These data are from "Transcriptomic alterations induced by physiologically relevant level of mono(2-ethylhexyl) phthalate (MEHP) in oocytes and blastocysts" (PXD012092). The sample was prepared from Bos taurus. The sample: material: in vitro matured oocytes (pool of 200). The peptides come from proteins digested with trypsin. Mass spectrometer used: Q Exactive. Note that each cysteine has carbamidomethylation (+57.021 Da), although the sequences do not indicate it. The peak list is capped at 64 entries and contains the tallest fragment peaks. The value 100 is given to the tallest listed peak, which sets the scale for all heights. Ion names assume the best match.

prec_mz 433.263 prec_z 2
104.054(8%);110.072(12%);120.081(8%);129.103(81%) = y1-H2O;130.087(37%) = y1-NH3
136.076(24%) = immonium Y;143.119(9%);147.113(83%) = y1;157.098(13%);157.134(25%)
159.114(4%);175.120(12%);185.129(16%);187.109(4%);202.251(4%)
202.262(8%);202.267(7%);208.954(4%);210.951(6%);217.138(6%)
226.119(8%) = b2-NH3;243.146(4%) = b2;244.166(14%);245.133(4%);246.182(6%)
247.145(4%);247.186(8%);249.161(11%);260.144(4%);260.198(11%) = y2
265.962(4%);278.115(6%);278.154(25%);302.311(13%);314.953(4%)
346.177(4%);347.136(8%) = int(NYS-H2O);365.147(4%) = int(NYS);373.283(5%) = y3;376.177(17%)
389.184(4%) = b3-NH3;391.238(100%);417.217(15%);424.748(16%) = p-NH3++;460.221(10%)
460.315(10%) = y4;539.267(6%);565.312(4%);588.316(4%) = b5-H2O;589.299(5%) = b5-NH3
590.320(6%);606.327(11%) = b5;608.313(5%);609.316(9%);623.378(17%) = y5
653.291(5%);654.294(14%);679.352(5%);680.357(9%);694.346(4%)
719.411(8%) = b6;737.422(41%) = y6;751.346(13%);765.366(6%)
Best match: KNYSLLK
P(correct): 99%
PTMs: none | Elemental formula: C40H68N10O11 | Monoisotopic mass: 864.5069 Da | Share of listed intensity explained: 44% | Backbone bonds with an ion: 6 of 6 | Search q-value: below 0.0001